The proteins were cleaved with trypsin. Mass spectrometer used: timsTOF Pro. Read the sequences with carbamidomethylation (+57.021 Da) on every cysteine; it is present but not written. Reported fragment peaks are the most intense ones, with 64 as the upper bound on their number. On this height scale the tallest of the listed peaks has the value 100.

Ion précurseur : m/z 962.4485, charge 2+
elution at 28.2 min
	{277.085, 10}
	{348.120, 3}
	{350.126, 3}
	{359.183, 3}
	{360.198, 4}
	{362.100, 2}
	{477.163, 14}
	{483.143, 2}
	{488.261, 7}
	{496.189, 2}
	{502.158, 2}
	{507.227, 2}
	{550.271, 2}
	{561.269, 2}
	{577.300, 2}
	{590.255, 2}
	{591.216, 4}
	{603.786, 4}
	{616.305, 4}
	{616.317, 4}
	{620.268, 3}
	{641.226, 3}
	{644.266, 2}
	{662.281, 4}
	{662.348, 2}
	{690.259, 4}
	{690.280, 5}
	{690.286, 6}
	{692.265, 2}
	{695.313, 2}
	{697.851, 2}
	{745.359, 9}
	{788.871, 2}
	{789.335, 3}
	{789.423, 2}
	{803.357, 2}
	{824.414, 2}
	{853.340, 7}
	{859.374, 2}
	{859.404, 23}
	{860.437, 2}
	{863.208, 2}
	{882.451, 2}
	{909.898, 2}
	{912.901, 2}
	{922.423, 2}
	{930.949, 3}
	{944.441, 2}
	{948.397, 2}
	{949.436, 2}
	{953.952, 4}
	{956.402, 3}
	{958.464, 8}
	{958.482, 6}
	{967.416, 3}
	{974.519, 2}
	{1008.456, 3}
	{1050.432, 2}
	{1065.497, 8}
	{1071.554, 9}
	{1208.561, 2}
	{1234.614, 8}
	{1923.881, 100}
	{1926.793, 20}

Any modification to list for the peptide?
Yes, the peptide carries oxidation on M1.

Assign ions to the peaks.
- 360.198: y3
- 488.261: y4
- 616.317: y5
- 745.359: y6
- 859.404: y7
- 958.464: y8
- 1071.554: y9
- 1234.614: y10
- 824.414: y15^2
- 277.085: b2
- 348.120: b3
- 477.163: b4
- 591.216: b6
- 690.280: b7
- 853.340: b8
- 1065.497: b10
- 948.397: b9-18
- 662.281: a7
- 953.952: prec-17^2
- 1923.881: prec

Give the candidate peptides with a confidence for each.
M(ox)EAEGGVYLVNEQQNAR
Estimated confidence: 0.99

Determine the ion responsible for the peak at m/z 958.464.
It is y8 at m/z 958.464: the last 8 residues (VNEQQNAR), charge 1+.

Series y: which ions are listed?
y3, y4, y5, y6, y7, y8, y9, y10 and y15.